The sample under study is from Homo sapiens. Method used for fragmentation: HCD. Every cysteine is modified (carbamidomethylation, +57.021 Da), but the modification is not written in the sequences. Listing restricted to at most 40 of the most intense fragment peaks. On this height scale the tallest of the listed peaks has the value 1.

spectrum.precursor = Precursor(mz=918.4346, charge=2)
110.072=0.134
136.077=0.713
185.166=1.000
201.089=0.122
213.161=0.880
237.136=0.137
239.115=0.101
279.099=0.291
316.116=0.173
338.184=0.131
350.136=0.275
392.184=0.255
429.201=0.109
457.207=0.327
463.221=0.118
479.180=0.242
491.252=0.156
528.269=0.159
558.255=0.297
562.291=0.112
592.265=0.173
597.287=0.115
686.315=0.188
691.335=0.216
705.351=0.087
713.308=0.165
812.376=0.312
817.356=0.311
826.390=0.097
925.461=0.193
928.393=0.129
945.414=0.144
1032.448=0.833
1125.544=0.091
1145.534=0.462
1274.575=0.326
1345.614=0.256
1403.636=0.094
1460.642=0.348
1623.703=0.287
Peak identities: 457.207 -> y4, 558.255 -> y5 +T, 686.315 -> y6 +Q, 817.356 -> y7 +M, 945.414 -> y8 +Q, 1032.448 -> y9 +S, 1145.534 -> y10 +L, 1274.575 -> y11 +E, 1345.614 -> y12 +A, 1460.642 -> y13 +D, 1623.703 -> y14 +Y, 213.161 -> b2 +VL, 491.252 -> b4 +YD, 562.291 -> b5 +A, 691.335 -> b6 +E, 928.393 -> y8-NH3, 185.166 -> a2, 201.089 -> internal AE, 237.136 -> internal HV, 239.115 -> internal TH, 279.099 -> internal YD, 316.116 -> internal DAE, 338.184 -> internal THV, 350.136 -> internal YDA, 392.184 -> internal LYD, 429.201 -> internal DAEL, 463.221 -> internal LYDA, 479.180 -> internal YDAE, 110.072 -> immonium H, 136.077 -> immonium Y
Likeliest peptide: VLYDAELSQMQTHVSD (confidence 0.99)
Modified residues: none
Chemical formula: C78H122N20O29S
Monoisotopic mass: 1834.8407 Da
Error: +7.6 ppm
Intensity explained: 86%
Cleavages seen: 11 of 15
Source protein: Keratin, type II cytoskeletal 4 (KRT4, P19013)
Species: Homo sapiens
Precursor neutral mass: 1834.855 Da
Residues whose order the peaks leave open: V1-L2, H13-D16